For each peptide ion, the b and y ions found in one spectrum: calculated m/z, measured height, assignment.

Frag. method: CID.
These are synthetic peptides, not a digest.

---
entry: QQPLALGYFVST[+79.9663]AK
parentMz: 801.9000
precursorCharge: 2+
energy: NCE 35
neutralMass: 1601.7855
moz: [257.124,354.177,399.164,448.202,467.261,476.712,486.196,533.254,538.298,585.264,625.315,651.382,673.841,708.404,732.333,737.871,871.467,895.396,952.418,1018.536,1065.502,1117.604,1136.539,1204.636,1249.623,1346.676,1456.687]
y: [8,2,9,2,20,1,12,4,11,12,4,14,87,32,36,16,4,15,100,2,47,4,24,5,4,52,5]
assignment: ["b2","b3","y3","y7^2","b4","y8^2","y4","y9^2","b5","y5","y11^2","b6","y12^2","b7","y6","y13^2","b8","y7","y8","b9","y9","b10","y10","b11","y11","y12","b13"]

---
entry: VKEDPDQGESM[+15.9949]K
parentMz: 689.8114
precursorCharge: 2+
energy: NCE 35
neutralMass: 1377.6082
moz: [228.171,357.213,381.180,454.195,472.240,510.223,567.244,569.293,576.230,616.759,640.277,684.320,695.303,812.378,907.383,998.443,1022.410,1085.475,1151.452]
y: [8,8,3,3,71,1,8,5,5,3,10,4,3,8,100,6,18,1,35]
assignment: ["b2","b3","y3","y8^2","b4","y4","y5","b5","y10^2","b11^2","y11^2","b6","y6","b7","y8","b9","y9","b10","y10"]

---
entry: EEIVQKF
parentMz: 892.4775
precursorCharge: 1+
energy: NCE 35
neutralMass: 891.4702
moz: [259.092,294.181,372.177,422.240,471.245,521.308,599.304,634.392,727.398,763.435]
y: [13,34,67,52,43,64,100,98,69,35]
assignment: ["b2","y2","b3","y3","b4","y4","b5","y5","b6","y6"]

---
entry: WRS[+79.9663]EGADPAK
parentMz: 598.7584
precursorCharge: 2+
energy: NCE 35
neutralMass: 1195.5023
moz: [218.150,315.203,343.188,430.230,441.661,501.267,505.719,510.186,525.706,558.288,639.229,687.331,696.250,767.287,854.329,882.314,1050.404]
y: [4,99,7,4,1,3,6,4,1,12,1,6,2,8,3,100,7]
assignment: ["y2","y3","b2","y4","b7^2","y5","y9^2","b3","b9^2","y6","b4","y7","b5","b6","y8","b7","b9"]